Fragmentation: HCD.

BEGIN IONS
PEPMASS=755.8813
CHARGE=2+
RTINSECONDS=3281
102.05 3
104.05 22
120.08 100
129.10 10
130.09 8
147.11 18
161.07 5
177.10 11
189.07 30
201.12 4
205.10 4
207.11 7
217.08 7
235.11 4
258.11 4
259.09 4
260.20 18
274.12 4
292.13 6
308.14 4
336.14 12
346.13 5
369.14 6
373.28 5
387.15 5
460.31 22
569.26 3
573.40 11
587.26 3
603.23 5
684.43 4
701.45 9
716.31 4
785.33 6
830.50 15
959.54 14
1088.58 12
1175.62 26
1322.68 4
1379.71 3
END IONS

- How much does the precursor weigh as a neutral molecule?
  M = (m/z − 1.00728) × 2 = 1509.748 Da.

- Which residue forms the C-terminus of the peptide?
  K (lysine).

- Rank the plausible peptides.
  MGFSEEEQLSILK
Probability correct: 0.99

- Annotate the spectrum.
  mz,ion
147.11,y1 +K
260.20,y2 +L
373.28,y3 +I
460.31,y4 +S
573.40,y5 +L
701.45,y6 +Q
830.50,y7 +E
959.54,y8 +E
1088.58,y9 +E
1175.62,y10 +S
1322.68,y11 +F
1379.71,y12 +G
189.07,b2 +MG
336.14,b3 +F
129.10,y1-H2O
130.09,y1-NH3
684.43,y6-NH3
161.07,a2
308.14,a3
177.10,GF-CO internal
201.12,LS internal
205.10,GF internal
207.11,FS-CO internal
217.08,SE internal
235.11,FS internal
258.11,EQ internal
259.09,EE internal
274.12,GFS-H2O internal
292.13,GFS internal
346.13,SEE internal
369.14,EEQ-H2O internal
387.15,EEQ internal
102.05,imm E
104.05,imm M
120.08,imm F

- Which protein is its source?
  Myosin-11 (MYH11, P35749), residues 336 to 348.

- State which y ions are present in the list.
  y1, y2, y3, y4, y5, y6, y7, y8, y9, y10, y11 and y12.